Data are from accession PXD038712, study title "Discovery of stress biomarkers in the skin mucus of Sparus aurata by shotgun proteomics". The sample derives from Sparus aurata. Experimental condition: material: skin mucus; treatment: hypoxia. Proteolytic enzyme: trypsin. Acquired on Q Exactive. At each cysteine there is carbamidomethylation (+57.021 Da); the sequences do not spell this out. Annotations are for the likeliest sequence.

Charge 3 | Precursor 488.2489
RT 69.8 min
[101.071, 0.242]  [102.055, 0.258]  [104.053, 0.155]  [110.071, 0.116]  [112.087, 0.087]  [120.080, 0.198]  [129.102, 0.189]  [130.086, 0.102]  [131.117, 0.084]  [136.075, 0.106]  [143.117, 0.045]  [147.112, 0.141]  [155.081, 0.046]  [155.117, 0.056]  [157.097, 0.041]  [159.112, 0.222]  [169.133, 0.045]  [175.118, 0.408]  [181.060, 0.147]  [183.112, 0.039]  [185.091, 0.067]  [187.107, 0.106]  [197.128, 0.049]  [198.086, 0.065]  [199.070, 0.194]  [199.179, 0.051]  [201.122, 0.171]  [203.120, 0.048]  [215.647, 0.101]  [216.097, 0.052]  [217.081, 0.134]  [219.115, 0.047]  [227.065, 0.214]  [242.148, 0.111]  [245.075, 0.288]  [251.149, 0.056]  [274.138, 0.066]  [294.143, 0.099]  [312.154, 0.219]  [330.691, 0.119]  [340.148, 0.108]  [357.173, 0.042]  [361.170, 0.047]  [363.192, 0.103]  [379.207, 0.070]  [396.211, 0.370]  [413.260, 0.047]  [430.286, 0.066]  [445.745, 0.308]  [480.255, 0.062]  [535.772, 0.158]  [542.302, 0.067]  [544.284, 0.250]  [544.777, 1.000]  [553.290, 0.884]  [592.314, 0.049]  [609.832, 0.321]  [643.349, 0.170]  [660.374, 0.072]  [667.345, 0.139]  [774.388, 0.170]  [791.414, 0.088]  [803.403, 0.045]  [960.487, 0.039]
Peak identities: y1 +R = 175.118 | y3 +VR = 430.286 | y3 2+ = 215.647 | y5 +TE = 660.374 | y5 2+ = 330.691 | y6 +M = 791.414 | y6 2+ = 396.211 | y7 2+ +V = 445.745 | y9 2+ +QS = 553.290 | y10 2+ +I = 609.832 | y11 2+ +D = 667.345 | b2 +ED = 245.075 | y3-NH3 = 413.260 | y4-NH3 = 542.302 | y5-NH3 = 643.349 | y6-NH3 = 774.388 | y8-NH3 = 960.487 | y8-H2O 2+ = 480.255 | y9-H2O 2+ = 544.284 | y9-NH3 2+ = 544.777 | b2-H2O = 227.065 | b3-H2O = 340.148 | a1 = 102.055 | a2 = 217.081 | int(SV-CO) = 159.112 | int(SV) = 187.107 | int(QS-H2O) = 198.086 | int(QS) = 216.097 | int(IQ) = 242.148 | int(DIQ) = 357.173 | imm(Q) = 101.071 | imm(M) = 104.053 | imm(R-NH3) = 112.087
Peptide matches:
1. EDIQSVMTEVRR (confidence 99%)
Monoisotopic mass: 1461.7246 Da
Precursor mass error: +0.2 ppm
Share of listed intensity explained: 70%
Protein: Coatomer subunit beta (COPB1, A0A671UWT9)
Species: Sparus aurata
Stretches of unproven order: Q4-S5, T8-E9, V10-R11